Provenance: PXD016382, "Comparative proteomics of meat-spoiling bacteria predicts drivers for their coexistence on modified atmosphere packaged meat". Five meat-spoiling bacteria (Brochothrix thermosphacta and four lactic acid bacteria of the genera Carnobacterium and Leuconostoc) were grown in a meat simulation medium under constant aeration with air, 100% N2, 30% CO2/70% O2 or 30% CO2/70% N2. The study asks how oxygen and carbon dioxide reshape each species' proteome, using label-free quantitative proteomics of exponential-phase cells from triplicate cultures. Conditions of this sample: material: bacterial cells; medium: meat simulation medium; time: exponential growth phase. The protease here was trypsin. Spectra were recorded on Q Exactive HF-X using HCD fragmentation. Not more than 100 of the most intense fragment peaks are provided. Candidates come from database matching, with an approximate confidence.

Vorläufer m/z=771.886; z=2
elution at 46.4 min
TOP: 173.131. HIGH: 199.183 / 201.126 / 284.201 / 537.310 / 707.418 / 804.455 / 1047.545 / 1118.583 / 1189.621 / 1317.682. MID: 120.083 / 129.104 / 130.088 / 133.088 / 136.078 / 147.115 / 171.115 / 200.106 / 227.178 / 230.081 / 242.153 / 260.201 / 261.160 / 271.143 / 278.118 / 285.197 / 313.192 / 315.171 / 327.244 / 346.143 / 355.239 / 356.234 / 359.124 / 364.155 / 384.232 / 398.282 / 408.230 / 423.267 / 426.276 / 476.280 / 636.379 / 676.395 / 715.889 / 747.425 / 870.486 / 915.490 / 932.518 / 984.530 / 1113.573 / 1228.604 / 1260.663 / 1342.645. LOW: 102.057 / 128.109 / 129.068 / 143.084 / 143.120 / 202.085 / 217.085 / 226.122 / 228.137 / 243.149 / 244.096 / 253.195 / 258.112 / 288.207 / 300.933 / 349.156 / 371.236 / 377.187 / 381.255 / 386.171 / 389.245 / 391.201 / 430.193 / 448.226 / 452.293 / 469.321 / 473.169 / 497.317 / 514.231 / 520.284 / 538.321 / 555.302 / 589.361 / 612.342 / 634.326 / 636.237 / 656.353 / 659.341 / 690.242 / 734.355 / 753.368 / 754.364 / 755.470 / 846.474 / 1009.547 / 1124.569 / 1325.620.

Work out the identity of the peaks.
| m/z | ion |
|---|---|
| 147.115 | y1 |
| 260.201 | y2 |
| 423.267 | y3 |
| 537.310 | y4 |
| 636.379 | y5 |
| 707.418 | y6 |
| 870.486 | y7 |
| 984.530 | y8 |
| 1113.573 | y9 |
| 1228.604 | y10 |
| 1342.645 | y11 |
| 201.126 | b2 |
| 315.171 | b3 |
| 129.104 | y1-H2O |
| 130.088 | y1-NH3 |
| 520.284 | y4-NH3 |
| 1325.620 | y11-NH3 |
| 173.131 | a2 |
| 349.156 | int(NYA) |
| 359.124 | int(NDE) |
| 377.187 | int(VNY) |
| 391.201 | int(NYL) |
| 448.226 | int(NYAV) |
| 473.169 | int(NDEN) |
| 102.057 | immonium E |
| 136.078 | immonium Y |

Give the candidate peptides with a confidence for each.
SINDENYAVNYLK 0.99
Probably mixed in: ILGAAADQGASLSEIK, charge 2, m/z 772.43; its peaks: b2 227.178, b3 284.201, b4 355.239, y3 389.245, b5 426.276, y4 476.280, b6 497.317, y5 589.361, b7 612.342, y6 676.395, y8 804.455, y9 932.518, y10 1047.545, y11 1118.583, y12 1189.621, y13 1260.663, y14 1317.682